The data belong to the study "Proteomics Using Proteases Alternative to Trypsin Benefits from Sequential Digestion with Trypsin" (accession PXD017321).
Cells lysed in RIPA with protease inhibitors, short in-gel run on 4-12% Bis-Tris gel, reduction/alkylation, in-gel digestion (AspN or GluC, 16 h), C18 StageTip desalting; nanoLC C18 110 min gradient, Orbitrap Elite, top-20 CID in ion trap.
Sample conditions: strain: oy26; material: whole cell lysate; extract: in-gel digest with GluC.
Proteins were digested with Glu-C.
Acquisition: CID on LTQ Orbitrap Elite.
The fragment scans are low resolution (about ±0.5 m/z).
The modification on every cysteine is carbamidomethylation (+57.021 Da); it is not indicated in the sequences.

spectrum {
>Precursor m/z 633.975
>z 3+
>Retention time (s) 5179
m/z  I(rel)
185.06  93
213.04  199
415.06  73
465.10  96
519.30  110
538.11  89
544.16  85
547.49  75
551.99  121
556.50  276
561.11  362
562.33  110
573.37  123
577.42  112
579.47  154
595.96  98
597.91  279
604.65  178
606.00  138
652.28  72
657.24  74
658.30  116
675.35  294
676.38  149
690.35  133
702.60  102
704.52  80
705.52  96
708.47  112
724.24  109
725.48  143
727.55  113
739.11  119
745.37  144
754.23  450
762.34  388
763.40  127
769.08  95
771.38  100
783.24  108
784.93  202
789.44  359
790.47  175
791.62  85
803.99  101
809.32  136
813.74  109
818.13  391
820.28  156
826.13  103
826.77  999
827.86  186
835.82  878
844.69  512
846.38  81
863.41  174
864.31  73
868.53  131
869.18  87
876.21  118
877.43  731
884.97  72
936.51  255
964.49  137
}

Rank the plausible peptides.
1) IVDSFQVFTTSNNKGNE: 0.99

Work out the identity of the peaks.
y15^2 844.69
y7 762.34
y5 or b10-H2O^2 561.11
b7 789.44
y6 675.35
y10^2 556.50
b8 936.51
b7 M+1 790.47
y8 863.41
b15^2 820.28
y6 M+1 676.38
y7-NH3 745.37
y11^2 606.00
y9 964.49
b6 690.35
y7 M+1 763.40
y6-NH3 658.30
b13^2 727.55
b9^2 519.30
b7-H2O 771.38
y8-NH3 846.38
y10-H2O^2 547.49
y6-H2O 657.24
y8 M+1 864.31
b4 415.06
y16-H2O^2 884.97

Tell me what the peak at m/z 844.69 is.
m/z 844.69 is due to y15^2, that is, the last 15 residues (DSFQVFTTSNNKGNE), charge 2+.